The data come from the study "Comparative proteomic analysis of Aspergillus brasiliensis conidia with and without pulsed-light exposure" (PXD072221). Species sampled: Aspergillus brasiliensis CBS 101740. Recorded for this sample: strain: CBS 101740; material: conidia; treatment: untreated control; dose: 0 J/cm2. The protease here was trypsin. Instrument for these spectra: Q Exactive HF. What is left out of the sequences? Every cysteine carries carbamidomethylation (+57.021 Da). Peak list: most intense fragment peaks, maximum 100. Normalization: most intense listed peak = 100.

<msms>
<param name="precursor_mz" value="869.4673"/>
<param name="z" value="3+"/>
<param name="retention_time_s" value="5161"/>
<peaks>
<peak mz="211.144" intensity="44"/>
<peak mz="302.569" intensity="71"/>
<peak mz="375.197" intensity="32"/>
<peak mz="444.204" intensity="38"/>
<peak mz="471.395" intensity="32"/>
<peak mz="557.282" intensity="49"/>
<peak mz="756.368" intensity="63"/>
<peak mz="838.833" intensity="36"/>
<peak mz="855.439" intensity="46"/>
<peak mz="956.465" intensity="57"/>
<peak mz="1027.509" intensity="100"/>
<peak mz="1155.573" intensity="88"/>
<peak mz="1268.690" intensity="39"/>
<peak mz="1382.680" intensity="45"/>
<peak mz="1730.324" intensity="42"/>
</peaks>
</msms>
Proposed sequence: VVDASAIPLVSTANLQATVYAFAER
Confidence in the match: fairly confident, 90%
Modified residues: none
Calculated monoisotopic mass: 2605.3752 Da
Bond coverage: 7 of 24
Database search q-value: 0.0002
Protein match: Glucose-methanol-choline oxidoreductase N-terminal domain-containing protein (ASPBRDRAFT_44564, A0A1L9UFG4)
Protein's organism: Aspergillus brasiliensis
Measured neutral mass: 2605.380 Da
Assigned peaks:
211.144: IP internal
375.197: y3
756.368: y6
855.439: y7
956.465: y8
1027.509: y9
1155.573: y10
1382.680: y12